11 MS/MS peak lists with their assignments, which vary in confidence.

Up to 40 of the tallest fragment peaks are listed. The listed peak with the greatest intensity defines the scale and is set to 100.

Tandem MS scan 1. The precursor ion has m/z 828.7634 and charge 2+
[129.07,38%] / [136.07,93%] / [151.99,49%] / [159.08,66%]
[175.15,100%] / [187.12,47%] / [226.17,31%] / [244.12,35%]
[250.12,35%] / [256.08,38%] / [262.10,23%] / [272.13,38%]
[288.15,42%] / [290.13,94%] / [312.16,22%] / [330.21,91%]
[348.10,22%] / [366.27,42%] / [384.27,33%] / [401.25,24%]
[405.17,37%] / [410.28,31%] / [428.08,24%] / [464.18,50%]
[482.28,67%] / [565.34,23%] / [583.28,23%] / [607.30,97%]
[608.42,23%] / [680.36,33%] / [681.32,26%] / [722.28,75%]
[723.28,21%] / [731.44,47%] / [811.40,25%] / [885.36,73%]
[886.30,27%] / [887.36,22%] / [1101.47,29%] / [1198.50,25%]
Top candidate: DAS(ph)SDSEYDSDDDR
Chance of being right: 55%
Could also be: DASS(ph)DSEYDSDDDR 35%; DASSDS(ph)EYDSDDDR 10%
These differ only in where the modification sits.
Protein's organism: Mus musculus
Precursor neutral mass: 1655.512 Da
Peak assignments (top candidate): 136.07 (immonium Y), 159.08 (a2), 175.15 (y1), 187.12 (b2), 256.08 (b3-H3PO4), 290.13 (y2), 405.17 (y3), 607.30 (y5), 608.42 (y5 M+1), 722.28 (y6), 723.28 (y6 M+1), 885.36 (y7), 886.30 (y7 M+1), 1101.47 (y9), 1198.50 (y10-H2O)

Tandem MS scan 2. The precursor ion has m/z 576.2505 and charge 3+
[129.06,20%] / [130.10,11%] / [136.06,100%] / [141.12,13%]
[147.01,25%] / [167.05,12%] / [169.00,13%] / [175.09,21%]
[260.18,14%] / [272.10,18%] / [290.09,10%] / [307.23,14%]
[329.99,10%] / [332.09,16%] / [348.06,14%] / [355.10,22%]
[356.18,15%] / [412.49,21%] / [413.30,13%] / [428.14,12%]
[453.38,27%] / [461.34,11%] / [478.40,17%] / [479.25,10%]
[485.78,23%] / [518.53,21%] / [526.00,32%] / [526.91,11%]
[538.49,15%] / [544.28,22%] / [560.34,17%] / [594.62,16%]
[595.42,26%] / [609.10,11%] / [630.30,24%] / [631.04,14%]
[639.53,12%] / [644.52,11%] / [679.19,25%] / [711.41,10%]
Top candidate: SS(ph)PASS(ph)PELPWRPR
Chance of being right: 60%
Could also be: S(ph)SPASS(ph)PELPWRPR 20%; SSPAS(ph)S(ph)PELPWRPR 15%
These differ only in where the modification sits.
Protein's organism: Mus musculus
Precursor neutral mass: 1725.730 Da
Peak assignments (top candidate): 175.09 (y1), 272.10 (y2), 428.14 (y3), 526.00 (y8²⁺), 639.53 (y11-H3PO4²⁺), 711.41 (y5)

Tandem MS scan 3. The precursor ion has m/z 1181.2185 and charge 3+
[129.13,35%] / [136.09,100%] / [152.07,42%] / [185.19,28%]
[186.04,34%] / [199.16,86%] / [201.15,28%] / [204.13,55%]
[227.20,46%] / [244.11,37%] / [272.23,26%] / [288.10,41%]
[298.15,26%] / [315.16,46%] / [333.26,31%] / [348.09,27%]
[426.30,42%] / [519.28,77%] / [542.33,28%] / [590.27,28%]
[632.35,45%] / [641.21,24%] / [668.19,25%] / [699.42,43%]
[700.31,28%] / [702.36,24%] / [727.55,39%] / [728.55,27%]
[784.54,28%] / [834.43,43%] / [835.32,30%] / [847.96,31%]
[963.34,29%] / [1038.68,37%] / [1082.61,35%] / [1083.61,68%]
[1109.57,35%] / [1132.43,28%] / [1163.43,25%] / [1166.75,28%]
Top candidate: unidentified
Precursor neutral mass: 3540.634 Da

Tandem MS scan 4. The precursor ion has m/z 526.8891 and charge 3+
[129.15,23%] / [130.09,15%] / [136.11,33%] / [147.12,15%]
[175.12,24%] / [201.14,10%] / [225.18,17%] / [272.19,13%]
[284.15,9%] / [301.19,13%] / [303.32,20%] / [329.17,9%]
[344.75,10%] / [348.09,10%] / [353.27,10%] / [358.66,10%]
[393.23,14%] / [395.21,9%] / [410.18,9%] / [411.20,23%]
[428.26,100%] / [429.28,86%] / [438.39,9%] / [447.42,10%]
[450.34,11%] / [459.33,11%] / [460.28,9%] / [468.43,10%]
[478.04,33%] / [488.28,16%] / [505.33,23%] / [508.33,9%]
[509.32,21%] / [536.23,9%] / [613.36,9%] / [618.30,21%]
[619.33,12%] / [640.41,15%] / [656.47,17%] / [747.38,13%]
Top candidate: SHQNS(ph)PTELNTDR
Chance of being right: 90%
Could also be: SHQNSPT(ph)ELNTDR 5%
These differ only in where the modification sits.
Bonds covered: 6 of 12
Protein's organism: Mus musculus
Precursor neutral mass: 1577.645 Da
Order not fixed by the main ion series: S1-H2, N4-T7, N10-D12
Peak assignments (top candidate): 175.12 (y1), 225.18 (b2), 272.19 (y2-H2O), 353.27 (b3), 488.28 (y4-NH3), 505.33 (y4), 536.23 (b5-H3PO4), 618.30 (y5), 747.38 (y6)

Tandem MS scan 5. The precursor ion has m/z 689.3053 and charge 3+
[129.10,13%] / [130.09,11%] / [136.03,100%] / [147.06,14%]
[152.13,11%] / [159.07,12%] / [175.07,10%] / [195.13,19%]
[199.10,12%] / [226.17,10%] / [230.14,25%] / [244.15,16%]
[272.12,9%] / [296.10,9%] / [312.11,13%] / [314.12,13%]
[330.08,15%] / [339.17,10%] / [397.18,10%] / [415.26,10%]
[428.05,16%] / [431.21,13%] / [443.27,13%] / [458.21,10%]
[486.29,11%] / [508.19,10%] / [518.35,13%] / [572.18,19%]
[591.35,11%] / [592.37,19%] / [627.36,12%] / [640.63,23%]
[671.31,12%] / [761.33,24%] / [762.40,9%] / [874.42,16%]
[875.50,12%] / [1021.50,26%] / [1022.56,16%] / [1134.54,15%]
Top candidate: TQPTDEEMLFIY(ph)SHFK
Chance of being right: 95%
Could also be: none
Bonds covered: 8 of 15
Protein's organism: Mus musculus
Precursor neutral mass: 2064.894 Da
Order not fixed by the main ion series: T1-Q2, P3-M8, H14-F15
Peak assignments: 129.10 (y1-H2O), 147.06 (y1), 230.14 (b2), 431.21 (y3), 518.35 (y4), 761.33 (y5), 874.42 (y6), 1021.50 (y7), 1022.56 (y7 M+1), 1134.54 (y8)

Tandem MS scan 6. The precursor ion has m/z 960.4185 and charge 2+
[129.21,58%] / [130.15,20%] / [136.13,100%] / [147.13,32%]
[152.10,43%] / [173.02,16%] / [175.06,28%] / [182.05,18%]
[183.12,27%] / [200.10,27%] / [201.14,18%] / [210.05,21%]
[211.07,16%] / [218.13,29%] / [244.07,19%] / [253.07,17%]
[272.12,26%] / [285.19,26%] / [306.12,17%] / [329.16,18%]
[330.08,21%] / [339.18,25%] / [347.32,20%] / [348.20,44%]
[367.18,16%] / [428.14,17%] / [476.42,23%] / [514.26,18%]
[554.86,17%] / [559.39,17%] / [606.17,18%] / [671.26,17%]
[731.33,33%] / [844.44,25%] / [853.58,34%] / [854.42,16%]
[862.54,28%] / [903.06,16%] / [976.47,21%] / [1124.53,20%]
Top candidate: unidentified
Precursor neutral mass: 1918.822 Da

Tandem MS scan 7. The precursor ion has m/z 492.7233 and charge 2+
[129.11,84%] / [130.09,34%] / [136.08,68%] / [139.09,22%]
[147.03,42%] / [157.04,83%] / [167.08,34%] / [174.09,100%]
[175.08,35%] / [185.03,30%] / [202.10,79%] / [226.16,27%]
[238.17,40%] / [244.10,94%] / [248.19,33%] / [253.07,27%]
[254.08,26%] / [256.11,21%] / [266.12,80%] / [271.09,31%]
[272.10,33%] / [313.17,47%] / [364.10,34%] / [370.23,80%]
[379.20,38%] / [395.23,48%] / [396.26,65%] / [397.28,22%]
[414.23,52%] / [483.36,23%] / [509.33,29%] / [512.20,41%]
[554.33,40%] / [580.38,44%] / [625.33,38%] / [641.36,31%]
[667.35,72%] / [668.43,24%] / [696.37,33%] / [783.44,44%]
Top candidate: NSSAITS(ph)PK
Chance of being right: 85%
Could also be: NSSAIT(ph)SPK 10%
These differ only in where the modification sits.
Bonds covered: 6 of 8
Protein's organism: Mus musculus
Precursor neutral mass: 983.432 Da
Order not fixed by the main ion series: N1-S2, T6-S7
Peak assignments (top candidate): 129.11 (y1-H2O), 147.03 (y1), 174.09 (a2), 185.03 (b2-NH3), 202.10 (b2), 226.16 (y2-H2O), 244.10 (y2), 271.09 (b3-H2O), 272.10 (b3-NH3), 313.17 (y3-H3PO4 or y5²⁺), 414.23 (y4-H3PO4), 512.20 (y4), 625.33 (y5), 696.37 (y6), 783.44 (y7)

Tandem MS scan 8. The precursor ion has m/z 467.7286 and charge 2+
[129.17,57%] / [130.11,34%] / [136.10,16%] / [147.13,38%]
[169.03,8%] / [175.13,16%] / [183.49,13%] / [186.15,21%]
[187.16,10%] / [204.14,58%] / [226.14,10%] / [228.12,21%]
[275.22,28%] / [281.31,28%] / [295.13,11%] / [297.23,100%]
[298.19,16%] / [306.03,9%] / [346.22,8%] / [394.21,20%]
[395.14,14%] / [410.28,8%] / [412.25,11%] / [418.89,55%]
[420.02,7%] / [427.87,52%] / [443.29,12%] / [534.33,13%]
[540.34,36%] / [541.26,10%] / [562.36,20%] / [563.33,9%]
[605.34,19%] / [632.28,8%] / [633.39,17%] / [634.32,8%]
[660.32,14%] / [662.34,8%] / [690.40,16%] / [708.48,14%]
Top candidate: no confident match
Precursor neutral mass: 933.443 Da

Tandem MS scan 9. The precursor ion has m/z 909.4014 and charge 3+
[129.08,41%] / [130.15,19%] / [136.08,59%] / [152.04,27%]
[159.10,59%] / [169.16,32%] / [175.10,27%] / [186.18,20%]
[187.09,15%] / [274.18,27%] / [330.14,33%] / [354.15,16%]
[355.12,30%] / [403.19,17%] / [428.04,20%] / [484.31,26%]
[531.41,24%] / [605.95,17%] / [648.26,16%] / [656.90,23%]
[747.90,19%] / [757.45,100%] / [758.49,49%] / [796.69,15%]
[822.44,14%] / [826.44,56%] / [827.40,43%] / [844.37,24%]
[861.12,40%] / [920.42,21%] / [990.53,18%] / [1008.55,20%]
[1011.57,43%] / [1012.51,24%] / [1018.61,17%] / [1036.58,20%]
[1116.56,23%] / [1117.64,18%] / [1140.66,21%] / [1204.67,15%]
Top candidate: ETS(ph)PTRGEPVPAWEGKS(ph)PEQEVR
Chance of being right: 65%
Could also be: ET(ph)SPTRGEPVPAWEGKS(ph)PEQEVR 15%; ETSPT(ph)RGEPVPAWEGKS(ph)PEQEVR 15%
These differ only in where the modification sits.
Protein's organism: Mus musculus
Precursor neutral mass: 2725.182 Da
Peak assignments (top candidate): 159.10 (immonium W), 175.10 (y1), 274.18 (y2), 403.19 (y3), 531.41 (y4), 747.90 (y13-H3PO4²⁺), 757.45 (y6), 758.49 (y6 M+1), 796.69 (y13²⁺), 826.44 (y7-H3PO4), 920.42 (b8-H2O), 1011.57 (y9-H3PO4), 1012.51 (y9-H3PO4 M+1), 1036.58 (b10-H3PO4), 1116.56 (y19²⁺ or b10-H2O), 1140.66 (y10-H3PO4), 1204.67 (b12-H3PO4)

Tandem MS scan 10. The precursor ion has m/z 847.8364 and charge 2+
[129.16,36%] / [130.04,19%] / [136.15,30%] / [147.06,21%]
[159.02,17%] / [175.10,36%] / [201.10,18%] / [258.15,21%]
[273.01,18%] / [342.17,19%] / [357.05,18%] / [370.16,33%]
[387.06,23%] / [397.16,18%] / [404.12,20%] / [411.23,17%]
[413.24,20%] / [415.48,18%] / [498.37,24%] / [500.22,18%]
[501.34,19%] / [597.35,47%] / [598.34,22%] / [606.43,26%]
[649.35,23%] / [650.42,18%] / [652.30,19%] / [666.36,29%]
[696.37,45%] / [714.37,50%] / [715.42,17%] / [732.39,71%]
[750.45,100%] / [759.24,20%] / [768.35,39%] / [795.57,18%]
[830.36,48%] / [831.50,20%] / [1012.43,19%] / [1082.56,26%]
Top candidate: TGNNQADTES(ph)PSHEK
Chance of being right: 95%
Could also be: none
Bonds covered: 7 of 14
Protein's organism: Mus musculus
Precursor neutral mass: 1693.658 Da
Order not fixed by the main ion series: T1-G2, Q5-S10, H13-E14
Peak assignments: 129.16 (y1-H2O), 147.06 (y1), 159.02 (b2), 258.15 (y2-H2O), 273.01 (b3), 370.16 (b4-NH3), 387.06 (b4), 413.24 (y3), 500.22 (y4), 597.35 (y5), 598.34 (y5 M+1), 666.36 (y6-H3PO4), 1082.56 (y10-H3PO4)

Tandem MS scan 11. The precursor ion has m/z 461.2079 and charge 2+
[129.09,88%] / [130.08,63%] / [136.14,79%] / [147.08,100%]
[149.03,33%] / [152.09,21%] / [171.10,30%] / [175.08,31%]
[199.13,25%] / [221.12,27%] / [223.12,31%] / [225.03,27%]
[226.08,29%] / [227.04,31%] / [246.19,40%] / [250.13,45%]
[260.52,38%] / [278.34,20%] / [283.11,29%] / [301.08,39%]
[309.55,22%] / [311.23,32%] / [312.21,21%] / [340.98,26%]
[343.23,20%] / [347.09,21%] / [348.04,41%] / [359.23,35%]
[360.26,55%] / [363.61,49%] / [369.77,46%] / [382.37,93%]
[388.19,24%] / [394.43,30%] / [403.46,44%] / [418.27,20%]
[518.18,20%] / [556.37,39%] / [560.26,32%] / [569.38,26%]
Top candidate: T(ph)PSPPGTGK
Chance of being right: 60%
Could also be: TPS(ph)PPGTGK 25%
These differ only in where the modification sits.
Precursor neutral mass: 920.401 Da
Peak assignments (top candidate): 129.09 (y1-H2O), 147.08 (y1), 348.04 (b3-H2O), 556.37 (y6), 560.26 (b5)

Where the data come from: The sample material stems from Mus musculus. Spectrometer: Orbitrap Fusion Lumos. The fragment scans are low resolution (about ±0.5 m/z).